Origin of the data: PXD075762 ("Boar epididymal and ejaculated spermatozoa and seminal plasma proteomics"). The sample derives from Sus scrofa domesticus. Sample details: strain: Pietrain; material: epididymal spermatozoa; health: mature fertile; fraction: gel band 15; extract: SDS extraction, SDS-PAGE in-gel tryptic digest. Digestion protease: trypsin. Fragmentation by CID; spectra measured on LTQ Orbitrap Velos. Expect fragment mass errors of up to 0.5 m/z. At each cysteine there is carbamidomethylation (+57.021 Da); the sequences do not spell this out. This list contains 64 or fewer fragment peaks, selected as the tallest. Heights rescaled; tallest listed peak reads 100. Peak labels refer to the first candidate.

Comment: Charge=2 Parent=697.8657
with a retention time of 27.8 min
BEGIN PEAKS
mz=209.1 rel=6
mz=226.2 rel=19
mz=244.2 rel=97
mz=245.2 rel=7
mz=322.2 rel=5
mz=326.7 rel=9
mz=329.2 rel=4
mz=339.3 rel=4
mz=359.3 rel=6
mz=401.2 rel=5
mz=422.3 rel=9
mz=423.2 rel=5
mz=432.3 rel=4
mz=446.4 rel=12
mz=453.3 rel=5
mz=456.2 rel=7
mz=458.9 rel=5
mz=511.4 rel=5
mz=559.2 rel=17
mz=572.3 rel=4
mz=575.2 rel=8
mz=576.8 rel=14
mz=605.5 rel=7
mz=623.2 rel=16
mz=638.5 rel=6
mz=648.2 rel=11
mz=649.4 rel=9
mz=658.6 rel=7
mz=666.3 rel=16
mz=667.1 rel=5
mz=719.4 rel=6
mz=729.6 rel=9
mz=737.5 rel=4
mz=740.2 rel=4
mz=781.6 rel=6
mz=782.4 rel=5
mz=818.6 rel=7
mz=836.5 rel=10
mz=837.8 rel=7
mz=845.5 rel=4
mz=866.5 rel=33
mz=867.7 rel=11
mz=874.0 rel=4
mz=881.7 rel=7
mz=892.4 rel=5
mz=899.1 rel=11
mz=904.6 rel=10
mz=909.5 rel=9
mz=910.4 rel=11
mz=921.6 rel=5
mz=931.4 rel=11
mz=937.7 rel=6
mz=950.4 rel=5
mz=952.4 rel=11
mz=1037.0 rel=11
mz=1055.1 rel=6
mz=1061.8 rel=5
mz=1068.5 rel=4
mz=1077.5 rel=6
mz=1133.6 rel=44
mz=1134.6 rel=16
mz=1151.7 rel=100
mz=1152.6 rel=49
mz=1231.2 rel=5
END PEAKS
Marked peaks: 226.2 [y2-H2O]; 244.2 [y2]; 329.2 [a3]; 339.3 [b3-H2O]; 359.3 [y3]; 446.4 [y4]; 511.4 [b5-H2O]; 559.2 [y5]; 648.2 [b6-H2O]; 658.6 [y6]; 666.3 [b6]; 719.4 [b7-H2O]; 729.6 [y7]; 737.5 [b7]; 818.6 [b8-H2O]; 836.5 [b8]; 866.5 [y8]; 867.7 [y8 isotope]; 921.6 [a9]; 931.4 [b9-H2O]; 937.7 [y9]; 1133.6 [b11-H2O]; 1151.7 [b11]; 1152.6 [y11]
Best candidate: EINTAHAVLSDPK
Estimated confidence: firm
Modified residues: none
Formula: C60H99N17O21
Theoretical neutral mass: 1393.7201 Da
Mass error: -2.4 ppm
Explained intensity: 63%
Backbone bonds with an ion: 9 of 12
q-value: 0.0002
Precursor neutral mass: 1393.717 Da
Stretches of unproven order: E1-I2, N3-T4, P12-K13